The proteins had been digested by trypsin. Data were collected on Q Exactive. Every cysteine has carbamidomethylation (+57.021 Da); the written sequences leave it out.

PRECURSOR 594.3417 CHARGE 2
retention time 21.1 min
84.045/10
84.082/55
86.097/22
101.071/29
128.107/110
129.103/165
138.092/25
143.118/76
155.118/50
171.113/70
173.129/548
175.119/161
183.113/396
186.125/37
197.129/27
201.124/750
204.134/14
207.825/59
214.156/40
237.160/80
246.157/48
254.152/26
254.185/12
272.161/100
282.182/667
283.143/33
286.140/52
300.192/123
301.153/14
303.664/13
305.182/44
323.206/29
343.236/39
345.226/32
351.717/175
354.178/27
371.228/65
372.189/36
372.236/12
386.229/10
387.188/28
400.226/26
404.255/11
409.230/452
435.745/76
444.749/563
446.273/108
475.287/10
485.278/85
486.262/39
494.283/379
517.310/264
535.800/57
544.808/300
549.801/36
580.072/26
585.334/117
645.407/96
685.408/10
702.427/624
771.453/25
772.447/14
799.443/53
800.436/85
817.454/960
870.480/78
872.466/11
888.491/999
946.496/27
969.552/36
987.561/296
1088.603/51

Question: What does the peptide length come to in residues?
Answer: 12 residues in total.

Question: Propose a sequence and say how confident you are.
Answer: VTVADGKATVAR (99%)

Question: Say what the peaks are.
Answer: K-NH3 immonium at 84.082 | int. VA-CO at 143.118 | int. VA at 171.113 | a2 at 173.129 | y1 at 175.119 | b2-H2O at 183.113 | int. GK at 186.125 | b2 at 201.124 | y2 at 246.157 | int. TVA-H2O at 254.152 | int. TVA at 272.161 | b3-H2O at 282.182 | int. VAD at 286.140 | b3 at 300.192 | int. DGK at 301.153 | y6^2 at 323.206 | a4 at 343.236 | y3 at 345.226 | y7^2 at 351.717 | b4 at 371.228 | int. ADGK at 372.189 | int. TVAD at 387.188 | y8-H2O^2 at 400.226 | y8^2 at 409.230 | y9-H2O^2 at 435.745 | y9^2 at 444.749 | y4 at 446.273 | y10-H2O^2 at 485.278 | b5 at 486.262 | y10^2 at 494.283 | y5 at 517.310 | y11-H2O^2 at 535.800 | y11^2 at 544.808 | prec-H2O^2 at 585.334 | y6 at 645.407 | y7 at 702.427 | y8-H2O at 799.443 | y8-NH3 at 800.436 | y8 at 817.454 | y9-H2O at 870.480 | y9 at 888.491 | y10-H2O at 969.552 | y10 at 987.561 | y11 at 1088.603

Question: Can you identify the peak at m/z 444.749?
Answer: The ion at m/z 444.749 is y9^2, corresponding to the last 9 residues (ADGKATVAR), charge 2+.